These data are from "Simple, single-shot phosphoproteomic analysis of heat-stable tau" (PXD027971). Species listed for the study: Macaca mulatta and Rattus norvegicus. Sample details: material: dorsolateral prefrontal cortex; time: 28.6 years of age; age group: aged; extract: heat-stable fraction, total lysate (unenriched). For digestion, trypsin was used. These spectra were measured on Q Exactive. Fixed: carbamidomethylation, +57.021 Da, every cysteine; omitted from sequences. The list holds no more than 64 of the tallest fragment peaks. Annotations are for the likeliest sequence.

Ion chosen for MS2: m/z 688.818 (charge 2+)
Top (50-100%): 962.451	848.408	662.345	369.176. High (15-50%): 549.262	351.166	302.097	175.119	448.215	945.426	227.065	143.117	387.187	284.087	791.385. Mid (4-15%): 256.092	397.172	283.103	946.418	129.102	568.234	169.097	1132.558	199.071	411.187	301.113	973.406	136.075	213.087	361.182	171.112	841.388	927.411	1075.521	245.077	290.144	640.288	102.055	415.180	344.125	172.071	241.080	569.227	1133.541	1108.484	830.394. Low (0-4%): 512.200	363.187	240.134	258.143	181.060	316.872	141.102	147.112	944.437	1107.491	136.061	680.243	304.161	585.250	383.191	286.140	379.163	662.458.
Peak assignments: 175.119 is y1 +R, 290.144 is y2 +D, 361.182 is y3 +A, 448.215 is y4 +S, 549.262 is y5 +T, 662.345 is y6 +L, 791.385 is y7 +E, 848.408 is y8 +G, 962.451 is y9 +N, 1132.558 is y11 +GI, 245.077 is b2 +EN[Deamidated], 302.097 is b3 +G, 415.180 is b4 +I, 387.187 is y7-18^2, 830.394 is y8-18, 944.437 is y9-18, 945.426 is y9-17, 227.065 is b2-18, 284.087 is b3-18, 397.172 is b4-18, 512.200 is b5-17, 568.234 is b6-18, 102.055 is a1, 143.117 is GI-28 internal, 171.112 is GI internal, 172.071 is NG internal, 283.103 is NGE-18 internal, 286.140 is N[Deamidated]GI internal, 301.113 is NGE internal
Matches:
1. EN[Deamidated]GINGELTSADR - 98%
PTMs: deamidation on N2
Monoisotopic mass: 1375.6216 Da
Bonds covered: 11 of 12
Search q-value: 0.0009